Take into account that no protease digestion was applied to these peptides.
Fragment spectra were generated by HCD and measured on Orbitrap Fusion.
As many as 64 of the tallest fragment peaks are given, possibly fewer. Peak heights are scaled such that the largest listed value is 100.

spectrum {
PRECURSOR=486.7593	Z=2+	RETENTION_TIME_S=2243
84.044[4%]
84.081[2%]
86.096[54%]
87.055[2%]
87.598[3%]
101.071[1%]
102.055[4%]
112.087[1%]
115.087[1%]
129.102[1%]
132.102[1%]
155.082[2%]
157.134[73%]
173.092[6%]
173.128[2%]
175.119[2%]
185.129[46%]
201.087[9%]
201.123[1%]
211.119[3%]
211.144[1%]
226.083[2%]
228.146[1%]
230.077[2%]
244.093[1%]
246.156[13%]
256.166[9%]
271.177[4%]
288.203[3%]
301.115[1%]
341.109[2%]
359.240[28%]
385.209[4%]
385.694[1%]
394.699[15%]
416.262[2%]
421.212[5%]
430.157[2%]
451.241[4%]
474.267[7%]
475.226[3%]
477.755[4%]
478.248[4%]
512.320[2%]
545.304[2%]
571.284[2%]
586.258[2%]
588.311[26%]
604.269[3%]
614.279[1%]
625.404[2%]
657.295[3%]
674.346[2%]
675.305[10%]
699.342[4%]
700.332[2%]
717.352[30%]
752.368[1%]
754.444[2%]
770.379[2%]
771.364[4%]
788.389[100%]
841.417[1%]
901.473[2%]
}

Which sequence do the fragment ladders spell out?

The precursor has m/z 486.7593 and charge 2+, which gives a neutral mass of 971.504 Da.

Reading from the C-terminal end, the y series starts at water plus a proton (19.018):
y1 132.102: +113.084 = L/I
y2 288.203: +156.101 = R
y3 359.240: +71.037 = A
y4 474.267: +115.027 = D
y5 588.311: +114.044 = N
y6 717.352: +129.041 = E
y7 788.389: +71.037 = A
y8 901.473: +113.084 = L/I
Remainder from the last y ion to MH+: 71.04 = A

Take a proton (1.007) as the start and read the b series from the N-terminus:
b2 185.129: +184.122 = a gap that fits A + L/I (order open)
b3 256.166: +71.037 = A
b4 385.209: +129.043 = E
b6 614.279: +229.070 = a gap that fits D + N (order open)
b8 841.417: +227.138 = a gap that fits A + R, or L/I + N, or Q + V (order open)
Final b -> MH+ less water: 113.08 = L/I

Assigned peptide ALAENDARL, theoretical mass 971.504 Da. Note that the steps do not separate L from I.

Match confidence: 99%
Peak identities:
788.389 → y7+
157.134 → a2+
86.096 → imm L/I
185.129 → b2+
717.352 → y6+
359.240 → y3+
588.311 → y5+
394.699 → y7++
256.166 → b3+
201.087 → internal AE
474.267 → y4+
173.092 → internal AE-CO
421.212 → b8++
477.755 → p-H2O++
451.241 → y8++
271.177 → y2-NH3+
102.055 → imm E
771.364 → y7-NH3+
699.342 → y6-H2O+
478.248 → p-NH3++
84.044 → imm E-H2O
385.209 → b4+
288.203 → y2+
230.077 → internal ND
901.473 → y8+
87.055 → imm N
430.157 → internal AEND
700.332 → y6-NH3+
770.379 → y7-H2O+
226.083 → internal EN-H2O
571.284 → y5-NH3+
385.694 → y7-H2O++
614.279 → b6+
301.115 → internal NDA
132.102 → y1+
244.093 → internal EN
228.146 → internal AR
112.087 → imm R-NH3
841.417 → b8+